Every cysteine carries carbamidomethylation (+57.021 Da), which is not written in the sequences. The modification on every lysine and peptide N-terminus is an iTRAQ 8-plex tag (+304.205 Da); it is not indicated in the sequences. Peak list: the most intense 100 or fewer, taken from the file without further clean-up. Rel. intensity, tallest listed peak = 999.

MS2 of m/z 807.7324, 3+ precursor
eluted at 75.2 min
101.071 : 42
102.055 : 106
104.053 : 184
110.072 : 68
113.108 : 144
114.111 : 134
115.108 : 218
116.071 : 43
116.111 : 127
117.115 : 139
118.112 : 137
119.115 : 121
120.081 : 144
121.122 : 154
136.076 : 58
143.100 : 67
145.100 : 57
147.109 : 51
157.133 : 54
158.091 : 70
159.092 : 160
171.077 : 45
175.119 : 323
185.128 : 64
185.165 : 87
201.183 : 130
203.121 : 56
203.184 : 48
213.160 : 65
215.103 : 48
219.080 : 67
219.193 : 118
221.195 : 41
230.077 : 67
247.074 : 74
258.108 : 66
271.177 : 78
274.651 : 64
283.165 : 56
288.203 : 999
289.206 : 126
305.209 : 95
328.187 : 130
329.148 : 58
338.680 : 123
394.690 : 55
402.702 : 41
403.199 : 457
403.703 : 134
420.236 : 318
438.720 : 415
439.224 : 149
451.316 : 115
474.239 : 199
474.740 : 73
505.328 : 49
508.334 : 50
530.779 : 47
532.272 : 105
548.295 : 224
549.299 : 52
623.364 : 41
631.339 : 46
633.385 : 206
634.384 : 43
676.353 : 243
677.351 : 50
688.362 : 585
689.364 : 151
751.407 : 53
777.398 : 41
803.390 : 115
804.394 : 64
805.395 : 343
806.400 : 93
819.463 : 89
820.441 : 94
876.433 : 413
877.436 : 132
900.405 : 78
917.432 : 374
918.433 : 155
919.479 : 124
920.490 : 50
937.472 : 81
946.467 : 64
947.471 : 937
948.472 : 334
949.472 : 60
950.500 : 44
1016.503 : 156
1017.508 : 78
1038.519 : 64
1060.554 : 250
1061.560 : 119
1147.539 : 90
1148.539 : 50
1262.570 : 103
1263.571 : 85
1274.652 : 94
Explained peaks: 101.071 [imm. Q] | 102.055 [imm. E] | 104.053 [imm. M] | 113.108 [tag reporter] | 114.111 [tag reporter] | 115.108 [tag reporter] | 116.111 [tag reporter] | 117.115 [tag reporter] | 118.112 [tag reporter] | 119.115 [tag reporter] | 121.122 [tag reporter] | 157.133 [internal AL-CO] | 158.091 [y1-NH3] | 175.119 [y1] | 185.128 [internal AL] | 185.165 [internal LV-CO] | 213.160 [internal LV] | 215.103 [internal VD] | 219.080 [internal DM-CO] | 230.077 [internal ND] | 247.074 [internal DM] | 258.108 [internal QE] | 271.177 [y2-NH3] | 288.203 [y2] | 289.206 [y2 iso1] | 305.209 [cleaved tag] | 328.187 [internal LVD] | 420.236 [b1] | 532.272 [y4] | 548.295 [b2] | 549.299 [b2 iso1] | 631.339 [y5] | 676.353 [b3] | 677.351 [b3 iso1] | 688.362 [y6] | 689.364 [y6 iso1] | 777.398 [a4] | 803.390 [y7] | 804.394 [y7 iso1] | 805.395 [b4] | 806.400 [b4 iso1] | 876.433 [b5] | 877.436 [b5 iso1] | 900.405 [y8-NH3] | 917.432 [y8] | 918.433 [y8 iso1] | 919.479 [a6] | 920.490 [a6 iso1] | 947.471 [b6] | 948.472 [b6 iso1] | 949.472 [b6 iso2] | 1016.503 [y9] | 1017.508 [y9 iso1] | 1060.554 [b7] | 1061.560 [b7 iso1] | 1147.539 [y10] | 1148.539 [y10 iso1] | 1262.570 [y11] | 1263.571 [y11 iso1] | 1274.652 [b9]
ID: DQQEAALVDMVNDGVEDLR
Assignment confidence: 0.99
Theoretical neutral mass: 2420.1796 Da
Precursor error: -1.8 ppm
Matched intensity: 72%
Bonds covered: 17 of 18
Source protein: Glutathione S-transferase P (GSTP1, P09211)
Location: 83-101
Organism: Homo sapiens
Neutral mass: 2420.175 Da
Order not shown by the fragments: E16-D17
Looks chimeric with: SLQWMAGGTFTGEALQYTR, 3+, precursor 807.74. Ions: 505.328 [b2] | 633.385 [b3] | 751.407 [y6] | 819.463 [b4] | 937.472 [y8] | 950.500 [b5] | 1038.519 [y9]

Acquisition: The sample under study is from Homo sapiens. Tissue ground in liquid nitrogen, extracted in SDS/DTT/Tris buffer at 95 °C with sonication, tryptic digestion, iTRAQ labelling, LC-MS/MS on a Q Exactive. Conditions of this sample: material: uterosacral ligament connective tissue. Enzyme used for proteolysis: trypsin. Note that the instrument was Q Exactive.